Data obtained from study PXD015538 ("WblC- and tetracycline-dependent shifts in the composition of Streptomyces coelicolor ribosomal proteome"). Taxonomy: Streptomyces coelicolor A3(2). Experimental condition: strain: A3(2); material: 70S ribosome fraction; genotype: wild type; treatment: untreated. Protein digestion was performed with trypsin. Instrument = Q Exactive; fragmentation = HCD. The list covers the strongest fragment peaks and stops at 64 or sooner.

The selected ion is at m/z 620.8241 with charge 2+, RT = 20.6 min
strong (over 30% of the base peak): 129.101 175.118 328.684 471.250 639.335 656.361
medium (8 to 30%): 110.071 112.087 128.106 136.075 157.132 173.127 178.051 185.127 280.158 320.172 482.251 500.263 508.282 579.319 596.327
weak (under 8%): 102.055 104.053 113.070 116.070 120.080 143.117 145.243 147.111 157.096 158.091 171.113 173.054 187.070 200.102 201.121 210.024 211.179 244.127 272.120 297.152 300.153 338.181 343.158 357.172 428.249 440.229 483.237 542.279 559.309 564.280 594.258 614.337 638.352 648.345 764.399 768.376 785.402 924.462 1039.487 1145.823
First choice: LADGVEPPMRR [near certain]
Modified residues: none
Elemental formula: C52H89N17O16S
Mass error: -4.6 ppm
Explained intensity: 66%
Bond coverage: 8 of 10
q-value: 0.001
Neutral mass: 1239.634 Da
Order not fixed by the main ion series: P8-R10
Interpreted peaks: 102.06 imm E; 104.05 imm M; 112.09 imm R-17; 129.10 int. GV-28; 157.10 int. GV; 157.13 a2; 158.09 y1-17; 173.05 int. DG; 175.12 y1; 185.13 b2; 187.07 int. AD; 272.12 int. DGV; 300.15 b3; 320.17 y5-17(2+); 328.68 y5(2+); 343.16 int. ADGV; 357.17 b4; 471.25 y8(2+); 482.25 int. PPMR; 542.28 y4-17; 559.31 y4; 564.28 y10(2+); 639.34 y5-17; 656.36 y5; 768.38 y6-17; 785.40 y6; 924.46 y8-17; 1039.49 y9-17